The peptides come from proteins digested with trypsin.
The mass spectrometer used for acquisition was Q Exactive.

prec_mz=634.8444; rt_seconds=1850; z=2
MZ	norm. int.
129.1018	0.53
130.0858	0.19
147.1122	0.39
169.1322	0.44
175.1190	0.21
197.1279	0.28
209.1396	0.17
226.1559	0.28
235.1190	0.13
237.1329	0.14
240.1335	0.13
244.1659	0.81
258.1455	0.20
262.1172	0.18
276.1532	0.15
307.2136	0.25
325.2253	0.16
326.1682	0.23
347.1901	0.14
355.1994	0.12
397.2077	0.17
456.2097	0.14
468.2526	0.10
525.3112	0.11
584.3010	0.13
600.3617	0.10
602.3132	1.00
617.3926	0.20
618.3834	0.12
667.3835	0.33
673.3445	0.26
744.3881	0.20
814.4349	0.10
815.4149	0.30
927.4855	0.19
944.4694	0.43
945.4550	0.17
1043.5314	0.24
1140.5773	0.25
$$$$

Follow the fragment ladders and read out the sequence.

The 2+ precursor at m/z 634.8444 corresponds to a neutral mass of 1267.674 Da.

Series: y; read from: C-terminus; start: water plus a proton (19.018):
y1 147.1122: +128.0944 = K
y2 276.1532: +129.0410 = E
y3 347.1901: +71.0369 = A
y? 602.3132: +255.1231 = a gap, not read here
y? 673.3445: +71.0313 = A
y? 744.3881: +71.0436 = A
y? 815.4149: +71.0268 = A
y? 944.4694: +129.0545 = E
y? 1043.5314: +99.0620 = V
y? 1140.5773: +97.0459 = P
Mass difference, last y ion to MH+: 128.10 = K

Series: b; read from: N-terminus; start: a proton (1.007):
b2 226.1559: +225.1486 = possibly K + P (order not shown)
b3 325.2253: +99.0694 = V
b5 525.3112: +200.0859 = possibly A + E (order not shown)
b7 667.3835: +142.0723 = a mass that would fit A + A

The steps fix KPVEAAA<255.1231>AEK, where a mass stands for residues that they leave open.

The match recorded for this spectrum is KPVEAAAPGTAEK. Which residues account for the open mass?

PGT weighs 255.122, for the gap of 255.1231.
The peptide's calculated mass is 1267.677 Da.

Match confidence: 99%
What each peak is:
  129.1018 y1-H2O
  130.0858 y1-NH3
  147.1122 y1
  169.1322 int. PV-CO
  197.1279 int. PV
  226.1559 b2
  240.1335 int. AAP
  258.1455 y2-H2O
  276.1532 y2
  307.2136 b3-H2O
  325.2253 b3
  326.1682 int. PVE
  347.1901 y3
  397.2077 int. PVEA
  456.2097 int. PGTAE
  525.3112 b5
  584.3010 y6-H2O
  602.3132 y6
  667.3835 b7
  673.3445 y7
  744.3881 y8
  815.4149 y9
  944.4694 y10
  1043.5314 y11
  1140.5773 y12